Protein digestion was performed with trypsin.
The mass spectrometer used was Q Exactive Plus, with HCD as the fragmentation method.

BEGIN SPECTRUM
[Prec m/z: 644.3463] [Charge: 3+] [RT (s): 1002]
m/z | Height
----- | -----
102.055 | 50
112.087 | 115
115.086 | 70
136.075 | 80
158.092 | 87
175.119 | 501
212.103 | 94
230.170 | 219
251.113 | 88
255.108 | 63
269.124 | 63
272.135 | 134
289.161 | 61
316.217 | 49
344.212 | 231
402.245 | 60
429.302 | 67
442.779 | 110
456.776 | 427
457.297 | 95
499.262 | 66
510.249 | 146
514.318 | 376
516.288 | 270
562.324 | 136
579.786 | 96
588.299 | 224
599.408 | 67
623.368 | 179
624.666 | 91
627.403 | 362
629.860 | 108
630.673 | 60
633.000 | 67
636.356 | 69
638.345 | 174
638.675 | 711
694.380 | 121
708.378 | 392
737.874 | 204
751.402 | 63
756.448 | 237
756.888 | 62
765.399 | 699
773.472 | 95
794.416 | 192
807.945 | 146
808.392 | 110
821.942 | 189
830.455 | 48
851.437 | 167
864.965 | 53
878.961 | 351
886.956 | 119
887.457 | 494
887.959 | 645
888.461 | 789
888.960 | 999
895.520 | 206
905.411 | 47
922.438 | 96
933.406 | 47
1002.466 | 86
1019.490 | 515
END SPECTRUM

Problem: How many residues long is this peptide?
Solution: It contains 14 residues.

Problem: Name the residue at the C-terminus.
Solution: Arginine, i.e. R.

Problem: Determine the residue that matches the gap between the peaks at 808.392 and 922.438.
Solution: They sit 114.046 apart, and that matches asparagine (N) (residue mass 114.043).

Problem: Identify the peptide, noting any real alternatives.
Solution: [+229.1629]-NLGLERPNYENLNR
Estimated probability: 99%

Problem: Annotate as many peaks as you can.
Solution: 102.06 immonium E | 112.09 immonium R-NH3 | 136.08 immonium Y | 158.09 y1-NH3+ | 175.12 y1+ | 212.10 int(PN) | 230.17 cleaved tag | 272.14 y2-NH3+ | 289.16 y2+ | 316.22 a1+ | 344.21 b1+ | 402.25 y3+ | 429.30 a2+ | 456.78 b6++ | 457.30 b2+ | 499.26 y4-NH3+ | 510.25 y8++ | 514.32 b3+ | 516.29 y4+ | 562.32 b8++ | 579.79 y9-NH3++ | 588.30 y9++ | 599.41 a4+ | 627.40 b4+ | 638.35 parent-H2O+++ | 638.68 parent-NH3+++ | 708.38 b10++ | 737.87 y12++ | 756.45 b5+ | 756.89 b11-NH3++ | 765.40 b11++ | 794.42 y13++ | 808.39 y6+ | 821.94 b12++ | 878.96 b13++ | 895.52 b6-NH3+ | 905.41 y7-NH3+ | 922.44 y7+ | 1002.47 y8-NH3+ | 1019.49 y8+

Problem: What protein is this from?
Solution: Tubulin alpha chain (CTHT_0015250, G0S1Y1, Chaetomium thermophilum), residues 216 to 229.

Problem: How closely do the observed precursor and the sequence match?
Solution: The calculated value is m/z 644.3481, and the resulting error is -2.7 ppm.

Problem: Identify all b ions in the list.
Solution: b1, b2, b3, b4, b5, b6, b8, b10, b11, b12 and b13.

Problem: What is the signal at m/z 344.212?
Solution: m/z 344.212 is due to b1+, that is, the first residue (N), charge 1+.